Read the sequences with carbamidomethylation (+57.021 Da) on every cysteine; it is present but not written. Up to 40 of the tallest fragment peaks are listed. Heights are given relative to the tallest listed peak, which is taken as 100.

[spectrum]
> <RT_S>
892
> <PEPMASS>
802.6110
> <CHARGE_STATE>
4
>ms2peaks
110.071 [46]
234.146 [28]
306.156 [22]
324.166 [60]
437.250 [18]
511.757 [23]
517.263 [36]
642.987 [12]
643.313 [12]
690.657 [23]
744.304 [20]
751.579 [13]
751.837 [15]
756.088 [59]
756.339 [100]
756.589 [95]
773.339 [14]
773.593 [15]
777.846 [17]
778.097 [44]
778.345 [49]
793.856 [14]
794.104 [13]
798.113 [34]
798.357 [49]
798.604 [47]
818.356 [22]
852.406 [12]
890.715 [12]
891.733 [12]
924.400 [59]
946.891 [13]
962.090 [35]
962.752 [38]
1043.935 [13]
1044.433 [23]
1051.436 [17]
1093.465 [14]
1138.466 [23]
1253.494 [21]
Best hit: VSHITFAHEVGHNFGSPHDSGSECTPGESK (prob. 0.90)
Mods: only the fixed ones | Elemental formula: C136H199N41O48S | Explained intensity: 85% | Bond coverage: 15 of 29 | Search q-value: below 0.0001 | Order not fixed by the main ion series: F6-E9, G11-H12, N13-S16, P17-H18, G21-E23, C24-T25, P26-E28, S29-K30
Assignments: 756.34 y(28)++++ isotope, 756.59 y(28)++++ 2nd isotope, 324.17 b(3), 924.40 y(26)+++, 756.09 y(28)++++, 778.35 y(7), 798.36 parent-NH3++++, 798.60 parent-NH3++++ isotope, 110.07 H immonium, 778.10 y(29)++++ isotope, 517.26 y(5), 962.09 y(27)+++, 798.11 parent-H2O++++, 234.15 y(2), 1138.47 y(11), 1044.43 y(20)++ isotope, 690.66 b(19)+++, 511.76 b(9)++, 306.16 b(3)-H2O, 1253.49 y(12), 744.30 y(14)++, 437.25 b(4), 1051.44 y(10), 777.85 y(29)++++, 1093.47 y(21)++, 946.89 y(18)++, 1043.94 y(20)++, 890.72 y(25)+++, 852.41 b(16)-NH3++

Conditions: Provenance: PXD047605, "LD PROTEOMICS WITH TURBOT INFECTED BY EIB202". The biological material was derived from Scophthalmus maximus. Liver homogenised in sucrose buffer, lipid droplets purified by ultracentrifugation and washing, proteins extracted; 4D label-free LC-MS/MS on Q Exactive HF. Sample details: material: liver lipid droplets; time: 48 hours post-injection; treatment: PBS injection (control). The proteins had been digested by trypsin. Instrument used: Q Exactive HF. Fragmentation used: HCD.